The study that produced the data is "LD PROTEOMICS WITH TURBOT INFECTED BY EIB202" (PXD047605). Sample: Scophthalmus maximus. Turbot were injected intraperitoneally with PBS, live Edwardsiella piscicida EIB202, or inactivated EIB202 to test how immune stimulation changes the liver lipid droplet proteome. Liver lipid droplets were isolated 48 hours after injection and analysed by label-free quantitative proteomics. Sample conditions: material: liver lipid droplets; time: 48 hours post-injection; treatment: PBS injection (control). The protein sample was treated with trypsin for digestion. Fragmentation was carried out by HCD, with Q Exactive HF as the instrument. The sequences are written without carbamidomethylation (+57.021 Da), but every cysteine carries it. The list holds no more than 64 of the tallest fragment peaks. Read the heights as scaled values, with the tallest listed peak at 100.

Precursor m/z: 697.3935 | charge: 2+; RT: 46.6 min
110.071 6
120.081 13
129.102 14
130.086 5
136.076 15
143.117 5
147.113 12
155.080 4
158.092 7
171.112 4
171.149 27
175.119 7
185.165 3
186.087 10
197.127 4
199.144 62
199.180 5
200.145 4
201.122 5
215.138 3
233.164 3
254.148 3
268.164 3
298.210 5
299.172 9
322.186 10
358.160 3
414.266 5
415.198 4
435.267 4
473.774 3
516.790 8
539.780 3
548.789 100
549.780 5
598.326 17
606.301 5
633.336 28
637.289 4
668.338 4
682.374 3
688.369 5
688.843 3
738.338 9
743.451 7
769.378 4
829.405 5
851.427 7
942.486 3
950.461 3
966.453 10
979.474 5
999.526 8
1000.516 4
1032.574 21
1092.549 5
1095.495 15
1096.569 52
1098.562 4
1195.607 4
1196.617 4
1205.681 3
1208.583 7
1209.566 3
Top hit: VVVPGLM[Oxidation]VATTYK (prob. 0.99)
Modified residues: oxidation on M7 | Monoisotopic mass: 1392.7687 Da | Precursor mass error: +2.7 ppm | Explained intensity: 61% | Bond coverage: 7 of 12 | Order taken from the database: V8-Y12
Ions assigned:
| m/z | ion |
|---|---|
| 548.789 | y10++ |
| 199.144 | b2+ |
| 1096.569 | y10+ |
| 171.149 | a2+ |
| 1032.574 | y10-CH4SO+ |
| 598.326 | y11++ |
| 136.076 | Y immonium |
| 129.102 | y1-H2O+ |
| 147.113 | y1+ |
| 999.526 | y9+ |
| 516.790 | y10-CH4SO++ |
| 298.210 | b3+ |
| 143.117 | int GL-CO |
| 829.405 | y7+ |
| 130.086 | y1-NH3+ |
| 415.198 | int PGLM[Oxidation] |
| 200.145 | b2+ isotope |
| 197.127 | int VP |
| 171.112 | int GL |
| 155.080 | int PG |
| 682.374 | y6+ |
| 539.780 | y10-H2O++ |
| 268.164 | int PGL |
| 942.486 | y8+ |
| 254.148 | int VPG |